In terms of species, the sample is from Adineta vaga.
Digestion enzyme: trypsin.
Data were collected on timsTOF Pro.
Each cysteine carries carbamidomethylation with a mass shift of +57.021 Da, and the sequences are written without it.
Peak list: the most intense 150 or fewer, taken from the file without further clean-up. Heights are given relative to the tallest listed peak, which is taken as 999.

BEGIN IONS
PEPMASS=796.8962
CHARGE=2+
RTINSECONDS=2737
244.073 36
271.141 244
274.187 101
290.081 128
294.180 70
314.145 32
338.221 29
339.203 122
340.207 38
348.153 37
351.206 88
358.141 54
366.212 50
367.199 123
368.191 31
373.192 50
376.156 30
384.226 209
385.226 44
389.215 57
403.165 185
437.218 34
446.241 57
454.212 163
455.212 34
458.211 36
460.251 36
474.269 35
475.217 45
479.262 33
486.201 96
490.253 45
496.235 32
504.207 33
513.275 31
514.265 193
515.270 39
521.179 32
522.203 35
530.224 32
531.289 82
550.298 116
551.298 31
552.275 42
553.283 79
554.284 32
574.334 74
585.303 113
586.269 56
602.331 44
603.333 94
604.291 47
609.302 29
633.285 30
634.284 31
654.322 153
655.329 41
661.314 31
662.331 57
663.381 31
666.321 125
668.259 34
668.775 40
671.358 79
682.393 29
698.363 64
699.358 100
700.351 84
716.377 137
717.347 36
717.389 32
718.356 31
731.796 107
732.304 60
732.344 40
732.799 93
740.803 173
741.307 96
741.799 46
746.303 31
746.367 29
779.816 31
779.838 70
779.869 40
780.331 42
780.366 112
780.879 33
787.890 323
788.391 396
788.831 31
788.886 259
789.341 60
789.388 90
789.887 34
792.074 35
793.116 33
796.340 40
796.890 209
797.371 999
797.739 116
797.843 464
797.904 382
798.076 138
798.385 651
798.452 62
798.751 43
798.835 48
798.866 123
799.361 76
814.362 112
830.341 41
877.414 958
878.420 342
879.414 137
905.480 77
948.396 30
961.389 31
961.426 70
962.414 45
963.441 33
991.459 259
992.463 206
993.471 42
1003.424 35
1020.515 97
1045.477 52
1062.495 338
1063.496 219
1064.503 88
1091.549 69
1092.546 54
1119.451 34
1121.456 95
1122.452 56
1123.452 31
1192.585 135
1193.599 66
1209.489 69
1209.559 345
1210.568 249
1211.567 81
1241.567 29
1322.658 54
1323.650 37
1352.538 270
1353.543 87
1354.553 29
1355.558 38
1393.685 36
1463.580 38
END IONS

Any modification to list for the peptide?
The answer is no.

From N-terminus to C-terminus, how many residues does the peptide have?
Peptide length = 15 residues.

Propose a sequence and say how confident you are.
  QAAIFANPNGGYDVR, 99%

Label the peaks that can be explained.
271.141 -> b3, 274.187 -> y2, 366.212 -> b4-H2O, 367.199 -> b4-NH3, 384.226 -> b4, 385.226 -> b4 13C, 389.215 -> y3, 446.241 -> internal IFAN, 496.235 -> y9(2+), 513.275 -> b5-H2O, 514.265 -> b5-NH3, 515.270 -> b5-NH3 13C, 531.289 -> b5, 552.275 -> y4, 574.334 -> a6, 585.303 -> b6-NH3, 602.331 -> b6, 609.302 -> y5, 666.321 -> y6, 698.363 -> b7-H2O, 699.358 -> b7-NH3, 716.377 -> b7, 780.366 -> y7, 787.890 -> precursor-H2O(2+), 788.391 -> precursor-NH3(2+), 788.886 -> precursor-NH3(2+) 13C, 789.388 -> precursor-NH3(2+) 13C2, 789.887 -> precursor-NH3(2+) 13C3, 877.414 -> y8, 878.420 -> y8 13C, 991.459 -> y9, 992.463 -> y9 13C, 993.471 -> y9 13C2, 1045.477 -> y10-NH3, 1062.495 -> y10, 1063.496 -> y10 13C, 1064.503 -> y10 13C2, 1209.559 -> y11, 1210.568 -> y11 13C, 1211.567 -> y11 13C2, 1322.658 -> y12, 1393.685 -> y13
Likely interfering peptide: CEITADNQLAQGFK/2 at m/z 797.88, with 290.081 -> b2, 294.180 -> y2, 351.206 -> y3, 403.165 -> b3, 479.262 -> y4, 550.298 -> y5, 663.381 -> y6, 905.480 -> y8, 1020.515 -> y9, 1091.549 -> y10